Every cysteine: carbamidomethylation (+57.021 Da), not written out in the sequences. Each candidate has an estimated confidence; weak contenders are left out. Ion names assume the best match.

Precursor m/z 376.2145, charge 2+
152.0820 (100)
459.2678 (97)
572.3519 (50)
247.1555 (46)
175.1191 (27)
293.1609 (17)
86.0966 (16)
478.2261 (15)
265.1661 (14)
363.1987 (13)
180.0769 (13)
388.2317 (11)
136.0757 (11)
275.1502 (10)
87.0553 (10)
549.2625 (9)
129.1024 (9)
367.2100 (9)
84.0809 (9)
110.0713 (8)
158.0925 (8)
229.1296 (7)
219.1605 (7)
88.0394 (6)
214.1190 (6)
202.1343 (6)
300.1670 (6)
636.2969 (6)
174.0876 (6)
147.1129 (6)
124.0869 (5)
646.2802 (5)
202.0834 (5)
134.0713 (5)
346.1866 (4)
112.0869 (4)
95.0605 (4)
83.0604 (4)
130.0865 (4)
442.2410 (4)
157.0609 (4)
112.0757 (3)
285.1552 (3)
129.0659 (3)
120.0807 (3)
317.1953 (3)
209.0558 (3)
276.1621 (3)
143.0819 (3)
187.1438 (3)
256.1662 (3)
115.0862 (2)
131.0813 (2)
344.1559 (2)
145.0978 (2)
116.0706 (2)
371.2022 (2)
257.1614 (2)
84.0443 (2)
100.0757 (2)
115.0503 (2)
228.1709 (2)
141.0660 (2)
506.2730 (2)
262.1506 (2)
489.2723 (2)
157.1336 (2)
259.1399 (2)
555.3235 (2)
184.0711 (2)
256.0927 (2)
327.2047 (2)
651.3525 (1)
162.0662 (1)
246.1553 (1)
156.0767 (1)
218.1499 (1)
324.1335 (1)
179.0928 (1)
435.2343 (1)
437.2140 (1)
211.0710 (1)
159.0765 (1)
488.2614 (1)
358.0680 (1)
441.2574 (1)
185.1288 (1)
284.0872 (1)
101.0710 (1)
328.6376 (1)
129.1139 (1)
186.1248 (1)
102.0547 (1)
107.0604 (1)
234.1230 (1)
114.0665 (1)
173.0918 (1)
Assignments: 175.1191 = y1; 246.1553 = y2; 317.1953 = y3; 388.2317 = y4; 459.2678 = y5; 572.3519 = y6; 180.0769 = b1; 293.1609 = b2; 435.2343 = b4; 506.2730 = b5; 158.0925 = y1-NH3; 229.1296 = y2-NH3; 300.1670 = y3-NH3; 371.2022 = y4-NH3; 442.2410 = y5-NH3; 555.3235 = y6-NH3; 275.1502 = b2-H2O; 346.1866 = b3-H2O; 488.2614 = b5-H2O; 152.0820 = a1; 265.1661 = a2; 367.2100 = precursor-H2O^2; 115.0862 = int. AA-CO; 143.0819 = int. AA; 157.1336 = int. LA-CO; 185.1288 = int. LA; 214.1190 = int. AAA; 256.1662 = int. LAA; 285.1552 = int. AAAA; 327.2047 = int. LAAA; 86.0966 = imm L/I; 110.0713 = imm H; 112.0869 = imm R-NH3; 129.1139 = imm R
Possible identities:
* [Acetyl]-HLAAAAR: 90%
Formula: C32H54N12O9
Theoretical neutral mass: 750.4137 Da
Error: +1.0 ppm
Order not fixed by the main ion series: none

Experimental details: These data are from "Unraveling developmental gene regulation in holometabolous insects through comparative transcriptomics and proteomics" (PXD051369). The sample was prepared from Bombyx mori. Conditions of this sample: material: whole animal; time: egg, freshly laid (white); stage: egg. Protein cleavage by trypsin. Spectra were recorded on Orbitrap Exploris 480 using HCD fragmentation.